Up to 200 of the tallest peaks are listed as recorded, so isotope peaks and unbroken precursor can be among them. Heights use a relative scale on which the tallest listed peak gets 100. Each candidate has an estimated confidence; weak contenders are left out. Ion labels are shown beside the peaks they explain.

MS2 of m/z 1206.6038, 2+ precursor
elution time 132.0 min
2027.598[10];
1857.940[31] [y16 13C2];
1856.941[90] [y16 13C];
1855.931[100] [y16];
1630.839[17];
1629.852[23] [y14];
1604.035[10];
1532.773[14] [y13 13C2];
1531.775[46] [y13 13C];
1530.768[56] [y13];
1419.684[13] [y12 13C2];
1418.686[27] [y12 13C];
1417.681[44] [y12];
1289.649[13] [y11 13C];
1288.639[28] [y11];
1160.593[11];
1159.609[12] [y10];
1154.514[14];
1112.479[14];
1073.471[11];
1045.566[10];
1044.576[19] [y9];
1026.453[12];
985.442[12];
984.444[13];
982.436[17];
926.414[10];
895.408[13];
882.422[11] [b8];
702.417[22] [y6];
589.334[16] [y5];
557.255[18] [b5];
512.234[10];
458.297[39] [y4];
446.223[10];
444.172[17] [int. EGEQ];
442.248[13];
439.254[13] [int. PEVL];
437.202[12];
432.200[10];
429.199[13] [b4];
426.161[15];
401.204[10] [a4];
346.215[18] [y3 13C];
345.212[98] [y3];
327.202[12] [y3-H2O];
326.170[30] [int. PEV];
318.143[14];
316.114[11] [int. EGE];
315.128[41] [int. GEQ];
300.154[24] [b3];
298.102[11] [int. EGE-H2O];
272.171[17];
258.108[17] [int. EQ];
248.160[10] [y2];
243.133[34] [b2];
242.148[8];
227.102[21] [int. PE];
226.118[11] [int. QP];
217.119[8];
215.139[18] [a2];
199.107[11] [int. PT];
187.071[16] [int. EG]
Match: IEGEQPEVLEEDNLDLMLPTK (90%)
PTMs: none; Formula: C104H170N24O39S; Calculated mass: 2411.1778 Da; Precursor mass error: +6.3 ppm; Intensity explained: 78%; Bonds covered: 15 of 20; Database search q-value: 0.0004; Protein: Eukaryotic translation initiation factor 2 subunit 2 (EIF2S2, A0A671VTR2); Observed mass: 2411.193 Da; Order taken from the database: I1-E2, P6-E7, N13-D15, T20-K21

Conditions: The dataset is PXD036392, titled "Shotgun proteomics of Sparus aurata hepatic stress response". Sample from Sparus aurata. Sample conditions: material: liver; trial: net handling; time: 45 days. Proteolysis was carried out with trypsin. The measurements were made on Q Exactive.